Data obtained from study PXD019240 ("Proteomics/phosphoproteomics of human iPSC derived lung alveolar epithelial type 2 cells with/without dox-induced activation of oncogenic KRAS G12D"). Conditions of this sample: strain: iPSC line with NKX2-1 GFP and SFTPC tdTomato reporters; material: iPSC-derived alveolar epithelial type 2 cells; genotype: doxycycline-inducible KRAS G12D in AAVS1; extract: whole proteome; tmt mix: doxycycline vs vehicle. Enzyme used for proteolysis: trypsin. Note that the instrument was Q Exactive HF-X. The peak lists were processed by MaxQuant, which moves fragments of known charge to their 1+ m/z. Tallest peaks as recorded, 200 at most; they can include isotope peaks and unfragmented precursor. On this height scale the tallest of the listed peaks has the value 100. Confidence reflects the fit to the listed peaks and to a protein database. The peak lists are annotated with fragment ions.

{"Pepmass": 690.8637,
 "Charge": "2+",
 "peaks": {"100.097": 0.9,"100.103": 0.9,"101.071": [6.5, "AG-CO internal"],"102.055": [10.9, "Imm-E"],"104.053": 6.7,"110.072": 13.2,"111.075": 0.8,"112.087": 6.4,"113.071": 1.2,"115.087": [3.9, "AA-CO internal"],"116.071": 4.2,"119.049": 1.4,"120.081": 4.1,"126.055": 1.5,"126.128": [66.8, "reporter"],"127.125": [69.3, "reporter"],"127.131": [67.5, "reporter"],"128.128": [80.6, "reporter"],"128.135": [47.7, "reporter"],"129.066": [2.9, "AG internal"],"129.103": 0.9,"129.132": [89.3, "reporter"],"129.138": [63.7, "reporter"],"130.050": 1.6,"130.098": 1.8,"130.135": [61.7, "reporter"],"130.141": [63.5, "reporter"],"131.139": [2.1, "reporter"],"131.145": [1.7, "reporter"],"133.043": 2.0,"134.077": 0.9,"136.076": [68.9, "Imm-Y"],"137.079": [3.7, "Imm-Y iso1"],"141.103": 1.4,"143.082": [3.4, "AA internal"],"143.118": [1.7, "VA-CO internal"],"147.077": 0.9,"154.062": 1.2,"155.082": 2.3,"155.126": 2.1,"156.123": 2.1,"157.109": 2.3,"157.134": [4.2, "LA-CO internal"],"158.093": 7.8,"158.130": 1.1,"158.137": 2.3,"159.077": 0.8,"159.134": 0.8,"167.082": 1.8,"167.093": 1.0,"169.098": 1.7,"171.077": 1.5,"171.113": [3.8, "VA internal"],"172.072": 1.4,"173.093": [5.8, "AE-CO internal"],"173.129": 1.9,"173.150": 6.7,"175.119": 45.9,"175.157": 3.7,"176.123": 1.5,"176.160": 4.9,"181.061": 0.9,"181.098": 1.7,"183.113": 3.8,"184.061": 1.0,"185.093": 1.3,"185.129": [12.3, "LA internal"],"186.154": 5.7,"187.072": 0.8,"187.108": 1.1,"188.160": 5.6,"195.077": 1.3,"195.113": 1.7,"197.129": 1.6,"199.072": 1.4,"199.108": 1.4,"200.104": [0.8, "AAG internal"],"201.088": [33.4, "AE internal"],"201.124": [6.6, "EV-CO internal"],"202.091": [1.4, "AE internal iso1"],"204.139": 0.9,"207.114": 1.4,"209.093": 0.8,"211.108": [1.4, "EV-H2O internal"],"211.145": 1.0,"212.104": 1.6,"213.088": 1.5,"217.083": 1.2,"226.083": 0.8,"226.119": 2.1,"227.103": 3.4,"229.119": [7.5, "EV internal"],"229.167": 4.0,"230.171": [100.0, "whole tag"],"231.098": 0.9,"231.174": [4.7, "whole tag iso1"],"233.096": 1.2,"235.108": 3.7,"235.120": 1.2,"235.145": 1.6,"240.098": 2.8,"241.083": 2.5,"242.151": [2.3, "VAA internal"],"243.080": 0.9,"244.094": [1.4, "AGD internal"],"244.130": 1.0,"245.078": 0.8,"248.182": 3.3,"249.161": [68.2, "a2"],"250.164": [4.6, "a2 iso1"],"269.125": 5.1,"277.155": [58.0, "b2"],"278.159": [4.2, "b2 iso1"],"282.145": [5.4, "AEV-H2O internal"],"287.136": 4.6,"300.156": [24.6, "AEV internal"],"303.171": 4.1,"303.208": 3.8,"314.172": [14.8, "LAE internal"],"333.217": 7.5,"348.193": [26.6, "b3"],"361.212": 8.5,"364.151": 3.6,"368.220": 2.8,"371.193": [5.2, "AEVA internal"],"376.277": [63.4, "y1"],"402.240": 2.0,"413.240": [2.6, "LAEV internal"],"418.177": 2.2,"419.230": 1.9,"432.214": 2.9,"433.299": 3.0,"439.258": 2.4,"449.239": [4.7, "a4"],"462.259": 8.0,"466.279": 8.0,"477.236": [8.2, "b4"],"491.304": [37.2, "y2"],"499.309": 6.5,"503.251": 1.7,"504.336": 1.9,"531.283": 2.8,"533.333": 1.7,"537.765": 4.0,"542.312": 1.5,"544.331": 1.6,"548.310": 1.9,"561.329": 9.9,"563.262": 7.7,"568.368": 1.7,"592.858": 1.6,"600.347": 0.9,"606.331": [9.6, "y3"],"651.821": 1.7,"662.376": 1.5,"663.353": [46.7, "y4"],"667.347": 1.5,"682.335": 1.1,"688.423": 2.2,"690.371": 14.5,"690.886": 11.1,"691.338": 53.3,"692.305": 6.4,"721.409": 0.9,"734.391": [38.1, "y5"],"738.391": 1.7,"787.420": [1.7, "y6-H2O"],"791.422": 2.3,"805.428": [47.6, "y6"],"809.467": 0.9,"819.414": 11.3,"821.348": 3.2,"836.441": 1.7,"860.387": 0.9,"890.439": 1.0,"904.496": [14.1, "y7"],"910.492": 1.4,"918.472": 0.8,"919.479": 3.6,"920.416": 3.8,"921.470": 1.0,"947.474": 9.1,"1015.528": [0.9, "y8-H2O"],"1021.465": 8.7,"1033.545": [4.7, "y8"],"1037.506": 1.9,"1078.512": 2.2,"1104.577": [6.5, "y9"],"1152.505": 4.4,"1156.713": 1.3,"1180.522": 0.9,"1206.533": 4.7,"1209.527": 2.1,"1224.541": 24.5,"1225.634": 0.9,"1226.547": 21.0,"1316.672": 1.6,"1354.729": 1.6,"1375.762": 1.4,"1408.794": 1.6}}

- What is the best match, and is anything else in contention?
  YLAEVAAGDDK(+229.16), 99%

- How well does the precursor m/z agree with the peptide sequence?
  By calculation the m/z is 690.8641, which means an error of -0.5 ppm.

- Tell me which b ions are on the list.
  b2, b3 and b4.